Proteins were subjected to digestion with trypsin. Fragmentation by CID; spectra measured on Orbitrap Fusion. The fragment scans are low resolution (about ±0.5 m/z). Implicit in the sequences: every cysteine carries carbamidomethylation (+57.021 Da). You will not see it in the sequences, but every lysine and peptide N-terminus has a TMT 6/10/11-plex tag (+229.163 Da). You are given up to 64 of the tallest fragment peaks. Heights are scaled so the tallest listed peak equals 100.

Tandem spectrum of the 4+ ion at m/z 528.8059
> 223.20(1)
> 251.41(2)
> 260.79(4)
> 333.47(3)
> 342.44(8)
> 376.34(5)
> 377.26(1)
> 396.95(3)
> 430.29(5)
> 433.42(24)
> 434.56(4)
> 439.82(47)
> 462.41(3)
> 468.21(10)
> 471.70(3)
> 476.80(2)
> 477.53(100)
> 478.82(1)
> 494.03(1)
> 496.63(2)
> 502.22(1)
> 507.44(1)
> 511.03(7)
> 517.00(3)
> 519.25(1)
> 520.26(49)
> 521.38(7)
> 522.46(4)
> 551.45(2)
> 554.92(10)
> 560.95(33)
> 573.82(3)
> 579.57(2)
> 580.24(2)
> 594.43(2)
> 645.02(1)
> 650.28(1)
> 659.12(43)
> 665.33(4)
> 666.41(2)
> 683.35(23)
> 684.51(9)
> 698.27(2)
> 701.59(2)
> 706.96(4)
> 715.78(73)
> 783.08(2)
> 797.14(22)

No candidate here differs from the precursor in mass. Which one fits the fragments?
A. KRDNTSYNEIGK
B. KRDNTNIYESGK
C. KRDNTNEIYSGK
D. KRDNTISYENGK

KRDNTNEIYSGK (C). Tally of matched b and y ions: 7 for A, 10 for B, 15 for C and 7 for D.

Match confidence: 0.99
Explained peaks:
477.53: b8+++
715.78: b8++
520.26: y3 or y7++
439.82: b7+++
659.12: b7++
560.95: b10+++
433.42: y2
683.35: y4
797.14: b9++
554.92: b10-H2O+++
684.51: y4 13C
342.44: y4++
376.34: y1
260.79: y3++
665.33: y4-H2O
434.56: y2 13C
666.41: y4-H2O 13C
377.26: y1 13C